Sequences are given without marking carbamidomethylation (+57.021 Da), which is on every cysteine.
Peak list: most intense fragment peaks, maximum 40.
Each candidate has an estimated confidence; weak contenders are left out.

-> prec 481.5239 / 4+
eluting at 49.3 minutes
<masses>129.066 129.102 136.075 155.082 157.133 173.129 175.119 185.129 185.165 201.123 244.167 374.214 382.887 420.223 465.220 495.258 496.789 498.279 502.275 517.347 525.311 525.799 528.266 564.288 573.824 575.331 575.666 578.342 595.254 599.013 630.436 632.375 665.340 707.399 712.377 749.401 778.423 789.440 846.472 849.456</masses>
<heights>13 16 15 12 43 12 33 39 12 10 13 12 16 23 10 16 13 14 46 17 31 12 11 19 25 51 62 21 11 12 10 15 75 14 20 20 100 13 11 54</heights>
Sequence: GAAPGRPVAPGGPAELPPRR, highly likely, 90%
Modified residues: none
Monoisotopic mass: 1922.0599 Da
Error: +3.4 ppm
Share of listed intensity explained: 25%
From protein: Secreted protein (A4S10_00406, A0A045J2K4)
Protein positions: 216-235
Measured neutral mass: 1922.066 Da
Residues the ladder does not order: G1-A2, P4-R6, P7-A9, P10-G11, G12-R19
Peak identities: 129.066 = b2; 175.119 = y1; 382.887 = y11+++; 496.789 = y9++; 573.824 = y11++; 575.331 = y17+++; 575.666 = y17+++ isotope; 599.013 = y18+++; 707.399 = y14++
Likely interfering peptide: IALYQQAR [z=2] - 185.129 = b2; 374.214 = y3; 502.275 = y4; 665.340 = y5; 778.423 = y6; 849.456 = y7

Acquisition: Species: Mycobacterium tuberculosis H37Rv. Proteins were cut into peptides with trypsin. The data come from Orbitrap Eclipse.